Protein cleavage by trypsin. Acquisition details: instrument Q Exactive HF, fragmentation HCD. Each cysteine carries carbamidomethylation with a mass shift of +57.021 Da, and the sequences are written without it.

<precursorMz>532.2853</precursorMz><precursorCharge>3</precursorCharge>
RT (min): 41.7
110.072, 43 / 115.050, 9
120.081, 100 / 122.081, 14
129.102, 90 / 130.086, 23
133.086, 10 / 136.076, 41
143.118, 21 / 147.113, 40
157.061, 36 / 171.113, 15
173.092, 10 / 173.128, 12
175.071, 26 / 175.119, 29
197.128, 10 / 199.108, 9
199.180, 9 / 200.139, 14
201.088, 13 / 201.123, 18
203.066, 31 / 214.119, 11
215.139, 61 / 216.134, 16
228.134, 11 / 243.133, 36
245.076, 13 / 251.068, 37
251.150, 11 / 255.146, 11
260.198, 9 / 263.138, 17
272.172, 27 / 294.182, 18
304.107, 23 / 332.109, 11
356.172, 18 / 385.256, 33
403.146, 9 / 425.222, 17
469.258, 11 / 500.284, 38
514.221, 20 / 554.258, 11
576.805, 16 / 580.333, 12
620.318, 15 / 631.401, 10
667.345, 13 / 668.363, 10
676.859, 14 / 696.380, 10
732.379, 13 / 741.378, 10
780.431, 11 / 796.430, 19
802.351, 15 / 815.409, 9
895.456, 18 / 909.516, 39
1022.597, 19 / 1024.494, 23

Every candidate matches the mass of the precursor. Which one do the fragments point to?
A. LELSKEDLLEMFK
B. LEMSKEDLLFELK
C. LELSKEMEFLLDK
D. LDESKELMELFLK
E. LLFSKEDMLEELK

Choose A, LELSKEDLLEMFK. Matched b and y ions: 14 for A, 5 for B, 9 for C, 5 for D and 3 for E.

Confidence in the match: firm
Fragment ions: 120.08: imm F | 129.10: y1-18 | 130.09: y1-17 | 147.11: y1 | 215.14: a2 | 243.13: b2 | 294.18: y2 | 425.22: y3 | 554.26: y4 | 576.81: y9(2+) | 620.32: y10(2+) | 667.35: y5 | 676.86: y11(2+) | 732.38: y12-18(2+) | 741.38: y12(2+) | 780.43: y6 | 815.41: b7 | 895.46: y7 | 1024.49: y8